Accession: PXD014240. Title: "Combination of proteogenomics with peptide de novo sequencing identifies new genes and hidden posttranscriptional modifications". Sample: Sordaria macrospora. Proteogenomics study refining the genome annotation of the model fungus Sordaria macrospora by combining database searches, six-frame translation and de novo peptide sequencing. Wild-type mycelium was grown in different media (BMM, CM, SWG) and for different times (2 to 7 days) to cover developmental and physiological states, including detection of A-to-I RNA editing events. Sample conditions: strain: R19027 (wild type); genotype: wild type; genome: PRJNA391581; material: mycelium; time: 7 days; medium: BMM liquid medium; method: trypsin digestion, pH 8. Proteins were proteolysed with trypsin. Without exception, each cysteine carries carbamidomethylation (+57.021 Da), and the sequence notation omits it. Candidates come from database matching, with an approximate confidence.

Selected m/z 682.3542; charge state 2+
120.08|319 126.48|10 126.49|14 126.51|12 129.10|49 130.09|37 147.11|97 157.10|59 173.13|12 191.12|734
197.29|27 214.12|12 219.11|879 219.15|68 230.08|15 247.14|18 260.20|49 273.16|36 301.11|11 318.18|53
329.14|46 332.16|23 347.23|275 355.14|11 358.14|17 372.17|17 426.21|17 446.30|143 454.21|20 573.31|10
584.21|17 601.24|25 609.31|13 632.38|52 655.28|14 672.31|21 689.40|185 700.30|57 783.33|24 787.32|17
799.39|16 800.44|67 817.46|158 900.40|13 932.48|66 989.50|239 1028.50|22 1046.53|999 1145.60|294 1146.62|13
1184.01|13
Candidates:
1) AFVGGDQGWVSLK	99%
Modifications: none
Molecular formula: C63H94N16O18
Theoretical neutral mass: 1362.6932 Da
Explained intensity: 86%
Cleavages seen: 11 of 12
Protein: NADH-cytochrome b5 reductase (SMACR_02843, A0A8S8ZPZ1)
Protein positions: 86-98
Taxon: Sordaria macrospora
Precursor neutral mass: 1362.694 Da
Order not fixed by the main ion series: A1-F2
Peak assignments: 147.11 y1, 260.20 y2, 347.23 y3, 446.30 y4, 632.38 y5, 689.40 y6, 817.46 y7, 932.48 y8, 989.50 y9, 1046.53 y10, 1145.60 y11, 573.31 y11^2, 219.11 b2, 318.18 b3, 129.10 y1-18, 130.09 y1-17, 800.44 y7-17, 900.40 b9-18, 191.12 a2, 157.10 internal-VG, 214.12 internal-VGG, 219.15 internal-FV-28, 230.08 internal-GGD, 247.14 internal-FV, 301.11 internal-GDQ, 329.14 internal-VGGD, 358.14 internal-GGDQ, 372.17 internal-QGW